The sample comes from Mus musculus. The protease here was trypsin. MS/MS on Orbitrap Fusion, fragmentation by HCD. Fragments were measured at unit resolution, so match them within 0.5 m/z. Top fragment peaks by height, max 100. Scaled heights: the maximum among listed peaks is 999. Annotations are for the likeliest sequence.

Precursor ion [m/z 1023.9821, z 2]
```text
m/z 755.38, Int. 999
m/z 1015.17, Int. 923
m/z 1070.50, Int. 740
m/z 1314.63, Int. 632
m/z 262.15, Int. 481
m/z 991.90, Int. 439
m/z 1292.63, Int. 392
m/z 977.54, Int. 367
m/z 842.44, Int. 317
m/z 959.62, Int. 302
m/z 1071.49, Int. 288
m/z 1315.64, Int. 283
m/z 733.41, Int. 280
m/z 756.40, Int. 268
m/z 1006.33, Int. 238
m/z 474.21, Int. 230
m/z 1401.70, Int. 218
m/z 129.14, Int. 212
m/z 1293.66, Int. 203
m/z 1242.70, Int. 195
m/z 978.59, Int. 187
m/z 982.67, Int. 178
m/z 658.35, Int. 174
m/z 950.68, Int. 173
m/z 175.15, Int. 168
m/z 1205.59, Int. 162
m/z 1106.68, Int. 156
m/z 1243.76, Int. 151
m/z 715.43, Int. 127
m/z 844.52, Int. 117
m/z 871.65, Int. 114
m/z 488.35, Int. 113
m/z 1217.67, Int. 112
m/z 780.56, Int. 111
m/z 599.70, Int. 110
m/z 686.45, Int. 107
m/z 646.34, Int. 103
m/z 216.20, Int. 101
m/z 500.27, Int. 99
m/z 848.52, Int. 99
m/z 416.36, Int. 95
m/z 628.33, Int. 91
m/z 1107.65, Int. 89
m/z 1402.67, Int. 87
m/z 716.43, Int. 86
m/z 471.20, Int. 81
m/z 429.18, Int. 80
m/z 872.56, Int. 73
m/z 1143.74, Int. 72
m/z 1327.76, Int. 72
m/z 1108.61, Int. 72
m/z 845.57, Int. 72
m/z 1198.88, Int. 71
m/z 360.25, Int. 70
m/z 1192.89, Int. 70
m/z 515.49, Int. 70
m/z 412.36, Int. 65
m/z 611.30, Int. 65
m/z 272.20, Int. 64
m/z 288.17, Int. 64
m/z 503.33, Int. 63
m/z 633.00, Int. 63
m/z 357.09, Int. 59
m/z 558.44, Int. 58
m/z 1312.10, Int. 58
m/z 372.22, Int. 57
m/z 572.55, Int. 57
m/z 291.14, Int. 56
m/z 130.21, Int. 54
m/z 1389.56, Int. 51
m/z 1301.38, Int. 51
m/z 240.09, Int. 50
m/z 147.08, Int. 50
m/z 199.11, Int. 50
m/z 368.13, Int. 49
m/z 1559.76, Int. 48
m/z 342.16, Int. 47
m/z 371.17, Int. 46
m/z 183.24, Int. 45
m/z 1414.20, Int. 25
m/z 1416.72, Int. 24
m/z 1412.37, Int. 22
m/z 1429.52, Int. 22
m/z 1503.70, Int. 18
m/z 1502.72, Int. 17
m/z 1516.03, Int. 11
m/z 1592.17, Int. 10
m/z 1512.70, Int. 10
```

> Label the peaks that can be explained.
  175.15 y1 +R
  262.15 y2 +S
  474.21 y4 +PD
  658.35 y6 +PS
  755.38 y7 +P
  842.44 y8 +S
  1070.50 y10 +PM
  1217.67 y11 +F
  1314.63 y12 +P
  1401.70 y13 +S
  1502.72 y14 +T
  1559.76 y15 +G
  780.56 y15^2+
  844.52 y16^2+ +Q
  216.20 b2 +SK
  360.25 b4 +GS
  488.35 b5 +Q
  646.34 b7 +GT
  733.41 b8 +S
  977.54 b10 +PF
  1205.59 b12 +PM
  1292.63 b13 +S
  1389.56 b14 +P
  199.11 b2-NH3
  342.16 b4-H2O
  471.20 b5-NH3
  628.33 b7-H2O
  715.43 b8-H2O
  1015.17 precursor-H2O^2+
  756.40 y7 iso1
  978.59 b10 iso1
  1071.49 y10 iso1
  1293.66 b13 iso1
  1315.64 y12 iso1
  1402.67 y13 iso1
  1503.70 y14 iso1

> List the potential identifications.
SKGSQGTSPFPMSPPSPDSR
How sure: 99%
Next best: none found

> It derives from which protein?
Liprin-beta-1 (Ppfibp1, Q8C8U0), residues 523 to 542.

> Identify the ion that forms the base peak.
It is y7 at m/z 755.38: the last 7 residues (PPSPDSR), charge 1+.